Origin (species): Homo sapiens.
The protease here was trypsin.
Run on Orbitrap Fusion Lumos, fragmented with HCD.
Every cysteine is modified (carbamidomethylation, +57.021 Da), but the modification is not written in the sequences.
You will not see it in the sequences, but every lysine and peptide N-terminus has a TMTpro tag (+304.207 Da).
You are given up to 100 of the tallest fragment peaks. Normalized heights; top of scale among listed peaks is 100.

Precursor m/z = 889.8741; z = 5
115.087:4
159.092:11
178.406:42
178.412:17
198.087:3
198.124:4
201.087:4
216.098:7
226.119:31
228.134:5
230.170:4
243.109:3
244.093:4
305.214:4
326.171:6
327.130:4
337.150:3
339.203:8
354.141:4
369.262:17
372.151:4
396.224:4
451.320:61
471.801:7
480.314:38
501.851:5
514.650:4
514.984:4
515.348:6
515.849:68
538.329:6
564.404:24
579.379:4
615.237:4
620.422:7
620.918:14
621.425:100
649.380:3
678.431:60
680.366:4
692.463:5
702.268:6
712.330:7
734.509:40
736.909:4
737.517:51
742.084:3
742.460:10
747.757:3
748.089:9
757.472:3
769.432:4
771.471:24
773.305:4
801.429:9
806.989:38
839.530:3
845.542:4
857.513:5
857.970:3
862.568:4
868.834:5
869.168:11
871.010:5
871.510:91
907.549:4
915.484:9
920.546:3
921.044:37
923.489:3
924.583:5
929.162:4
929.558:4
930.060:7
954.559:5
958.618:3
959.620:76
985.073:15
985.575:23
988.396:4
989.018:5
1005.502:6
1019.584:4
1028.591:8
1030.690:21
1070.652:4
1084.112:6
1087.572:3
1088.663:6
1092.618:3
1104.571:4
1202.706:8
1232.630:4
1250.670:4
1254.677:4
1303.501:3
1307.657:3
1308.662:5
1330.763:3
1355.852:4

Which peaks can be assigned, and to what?
y1 (451.320), y2 (564.404), y3 (621.425), y4 (734.509), y5 (862.568), y6 (959.620), y6^2+ (480.314), y7 (1088.663), y8 (1202.706), y9 (1330.763), y14^2+ (923.489), b1 (737.517), b1^2+ (369.262), b4 (1030.690), b4^2+ (515.849), b6^2+ (620.918), b7 (1355.852), b7^2+ (678.431), b8^2+ (771.471), b9^2+ (806.989), b10^2+ (871.510), b11^2+ (921.044), b12^2+ (985.073), b13^2+ (1028.591), b14^2+ (1092.618), y5-NH3 (845.542), y6-NH3^2+ (471.801), y7-H2O (1070.652), b13-H2O^2+ (1019.584), b14-NH3^2+ (1084.112), internal QS-H2O (198.087), internal PQ-CO (198.124), internal AE (201.087), internal QS (216.098), internal PQ (226.119), internal VQ (228.134), internal QN (243.109), internal DQ (244.093), internal PLD (326.171), internal PQL (339.203), internal DQQ (372.151), internal PQLG (396.224), internal PLDWAE (712.330), imm W (159.092), intact tag (305.214), b12^2+ isotope (985.575)

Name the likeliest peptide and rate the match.
- KPPVPLDWAEVQSQGEETNASDQQNEPQLGLK 99%